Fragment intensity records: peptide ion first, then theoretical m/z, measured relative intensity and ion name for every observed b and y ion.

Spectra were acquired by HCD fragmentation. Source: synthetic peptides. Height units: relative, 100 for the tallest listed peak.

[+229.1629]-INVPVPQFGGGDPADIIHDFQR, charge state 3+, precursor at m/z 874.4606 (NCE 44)
- 175.119	16% y1
- 283.140	2% y4 2+
- 303.178	4% y2
- 343.254	28% b1
- 351.670	3% y5 2+
- 450.246	35% y3
- 457.297	95% b2
- 556.366	100% b3
- 565.273	11% y4
- 653.418	16% b4
- 702.332	14% y5
- 752.487	30% b5
- 815.416	9% y6
- 928.500	14% y7
- 977.598	2% b7
- 1043.527	5% y8
- 1114.564	3% y9
- 1211.617	20% y10

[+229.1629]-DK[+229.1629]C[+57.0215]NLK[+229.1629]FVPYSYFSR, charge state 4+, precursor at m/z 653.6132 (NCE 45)
- 175.119	92% y1
- 262.151	16% y2
- 345.197	63% b1
- 351.731	7% b2 2+
- 409.219	14% y3
- 431.746	12% b3 2+
- 460.219	4% y7 2+
- 482.962	86% b6 3+
- 488.768	57% b4 2+
- 531.984	75% b7 3+
- 545.310	31% b5 2+
- 565.007	47% b8 3+
- 572.283	15% y4
- 651.713	5% b10 3+
- 659.315	30% y5
- 702.455	4% b2
- 723.939	22% b6 2+
- 761.916	3% y10 2+
- 797.473	11% b7 2+
- 822.378	25% y6
- 847.007	10% b8 2+
- 875.480	3% y12 2+
- 919.431	100% y7
- 976.529	13% b4
- 1018.499	16% y8
- 1165.568	18% y9

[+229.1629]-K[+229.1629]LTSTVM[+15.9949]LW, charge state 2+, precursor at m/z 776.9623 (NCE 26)
- 205.097	6% y1
- 318.181	10% y2
- 444.800	2% b4 2+
- 465.217	6% y3
- 495.323	7% b5 2+
- 544.858	24% b6 2+
- 587.428	3% b1
- 618.375	100% b7 2+
- 674.917	96% b8 2+
- 700.512	3% b2
- 801.560	3% b3
- 888.592	2% b4
- 989.640	6% b5
- 1088.708	14% b6
- 1235.743	7% b7
- 1348.827	1% b8

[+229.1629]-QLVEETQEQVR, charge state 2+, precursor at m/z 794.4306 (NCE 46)
- 175.119	58% y1
- 274.187	10% y2
- 358.229	100% b1
- 402.246	18% y3
- 471.313	55% b2
- 531.289	5% y4
- 570.381	32% b3
- 659.347	4% y5
- 699.424	24% b4
- 760.395	8% y6
- 828.466	14% b5
- 889.437	4% y7
- 929.514	4% b6
- 1018.480	3% y8
- 1057.573	1% b7
- 1117.548	2% y9
- 1186.615	1% b8
- 1230.632	2% y10
- 1413.742	1% b10

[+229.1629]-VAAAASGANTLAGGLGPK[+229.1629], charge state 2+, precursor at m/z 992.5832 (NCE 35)
- 329.239	59% b1
- 376.276	22% y1
- 400.276	63% b2
- 471.313	68% b3
- 473.328	71% y2
- 530.350	100% y3
- 542.350	72% b4
- 613.387	51% b5
- 643.434	22% y4
- 757.477	73% y6
- 828.514	63% y7
- 941.598	20% y8
- 942.521	24% b9
- 1042.646	13% y9
- 1043.568	24% b10
- 1156.689	31% y10
- 1227.689	24% b12
- 1284.747	23% y12
- 1341.732	17% b14
- 1371.779	20% y13
- 1442.816	16% y14
- 1454.816	12% b15
- 1511.838	8% b16
- 1513.854	12% y15
- 1584.891	9% y16
- 1655.928	15% y17

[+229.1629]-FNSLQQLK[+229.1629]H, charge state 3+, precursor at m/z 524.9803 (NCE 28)
- 156.077	75% y1
- 257.171	4% y2 2+
- 313.713	7% y3 2+
- 377.742	3% y4 2+
- 441.772	3% y5 2+
- 491.282	5% b2
- 513.335	32% y2
- 578.314	30% b3
- 626.419	18% y3
- 691.398	35% b4
- 709.432	100% b8 2+
- 754.477	15% y4
- 819.456	20% b5
- 882.536	4% y5
- 947.515	14% b6
- 1060.599	3% b7

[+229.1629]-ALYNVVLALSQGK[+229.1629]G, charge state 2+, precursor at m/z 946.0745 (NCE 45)
- 301.207	100% b1
- 414.291	66% b2
- 433.297	11% y2
- 490.319	22% y3
- 577.355	43% b3
- 618.377	13% y4
- 691.398	83% b4
- 705.409	19% y5
- 790.466	39% b5
- 818.493	8% y6
- 889.530	25% y7
- 1002.615	16% y8
- 1073.656	4% b8

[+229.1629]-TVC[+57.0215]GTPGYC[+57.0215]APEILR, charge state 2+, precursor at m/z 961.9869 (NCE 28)
- 175.119	38% y1
- 288.203	8% y2
- 331.218	46% b1
- 401.287	19% y3
- 430.286	46% b2
- 590.317	31% b3
- 627.382	27% y5
- 647.338	15% b4
- 698.420	8% y6
- 748.386	100% b5
- 858.450	12% y7
- 1065.524	15% b8
- 1175.588	92% y10
- 1225.554	12% b9
- 1276.635	8% y11
- 1296.591	23% b10
- 1333.657	23% y12
- 1493.688	27% y13
- 1522.687	8% b12
- 1592.756	15% y14

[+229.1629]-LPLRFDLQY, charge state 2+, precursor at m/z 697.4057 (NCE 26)
- 182.081	2% y1
- 310.140	5% y2
- 343.254	51% b1
- 428.784	3% b5 2+
- 486.297	63% b6 2+
- 542.839	12% b7 2+
- 553.391	3% b3
- 606.869	50% b8 2+
- 709.492	3% b4
- 971.588	3% b6
- 1051.557	100% y8
- 1084.672	6% b7
- 1212.730	4% b8

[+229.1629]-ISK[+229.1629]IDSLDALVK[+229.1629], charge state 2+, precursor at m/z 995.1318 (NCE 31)
- 343.254	22% b1
- 376.276	100% y1
- 430.286	9% b2
- 475.344	40% y2
- 545.321	49% y8 2+
- 588.428	14% y3
- 608.389	4% b7 2+
- 659.465	75% y4
- 665.903	34% b8 2+
- 701.421	33% b9 2+
- 757.963	29% b10 2+
- 774.492	12% y5
- 780.492	8% y10 2+
- 787.544	22% b3
- 807.498	12% b11 2+
- 824.008	26% y11 2+
- 887.576	7% y6
- 900.628	13% b4
- 974.608	47% y7

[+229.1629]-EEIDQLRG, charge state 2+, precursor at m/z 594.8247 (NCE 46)
- 232.140	11% y2
- 345.224	6% y3
- 359.213	33% b1
- 473.283	70% y4
- 488.255	70% b2
- 588.310	7% y5
- 601.339	25% b3
- 701.394	11% y6
- 716.366	100% b4
- 830.437	13% y7
- 844.425	17% b5

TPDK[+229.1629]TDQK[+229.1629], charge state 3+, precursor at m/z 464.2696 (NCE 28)
- 199.108	19% b2
- 314.135	23% b3
- 336.200	88% b4 2+
- 376.276	60% y1
- 386.724	40% b5 2+
- 444.237	100% b6 2+
- 504.334	81% y2
- 539.337	56% y5 2+
- 596.851	84% y6 2+
- 619.361	74% y3
- 645.377	23% y7 2+
- 720.409	40% y4

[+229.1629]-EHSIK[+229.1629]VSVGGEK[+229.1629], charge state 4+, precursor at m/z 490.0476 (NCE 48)
- 248.639	83% b2 2+
- 292.156	62% b3 2+
- 348.698	3% b4 2+
- 351.887	26% b5 3+
- 359.213	100% b1
- 376.276	79% y1
- 496.272	69% b2
- 505.318	16% y2
- 527.326	29% b5 2+
- 562.340	19% y3
- 576.861	6% b6 2+
- 583.304	49% b3
- 619.361	53% y4
- 620.377	15% b7 2+
- 631.398	2% y8 2+
- 696.388	5% b4
- 718.430	7% y5
- 805.462	5% y6